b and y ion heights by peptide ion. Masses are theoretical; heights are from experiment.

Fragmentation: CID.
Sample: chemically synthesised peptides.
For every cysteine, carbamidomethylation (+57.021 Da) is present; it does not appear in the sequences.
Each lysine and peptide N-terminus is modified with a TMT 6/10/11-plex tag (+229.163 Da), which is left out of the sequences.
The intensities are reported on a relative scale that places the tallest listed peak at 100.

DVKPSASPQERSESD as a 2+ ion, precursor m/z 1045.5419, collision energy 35
345.197 5 b1+
444.266 2 b2+
572.342 2 b7++
593.253 8 y5+
684.898 2 b9++
722.295 1 y6+
749.419 5 b10++
801.523 28 b3+
823.913 7 y13++
827.470 8 b11++
870.986 2 b12++
873.447 100 y14++
935.507 23 b13++
947.406 9 y8+
979.023 16 b14++
985.608 3 b5+
1034.438 2 y9+
1056.645 3 b6+
1105.476 2 y10+
1143.677 6 b7+
1192.508 1 y11+
1289.560 38 y12+
1368.789 1 b9+
1497.831 6 b10+
1646.818 2 y13+
1745.887 6 y14+

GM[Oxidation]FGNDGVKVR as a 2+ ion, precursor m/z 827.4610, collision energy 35
287.192 1 b1+
394.271 1 y5++
434.227 1 b2+
581.295 2 b3+
610.851 1 y9++
631.445 5 y3+
638.317 2 b4+
684.369 1 y10++
690.871 1 b9++
730.514 1 y4+
740.405 4 b10++
752.360 2 b5+
787.535 100 y5+
867.387 46 b6+
902.562 2 y6+
1023.477 2 b8+
1073.626 3 y8+
1220.695 3 y9+
1380.735 1 b9+
1479.803 5 b10+

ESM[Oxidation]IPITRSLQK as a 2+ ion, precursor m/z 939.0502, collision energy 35
706.364 20 b4+
759.947 100 y11++
860.552 40 y5+
916.501 20 b6+
1171.736 80 y8+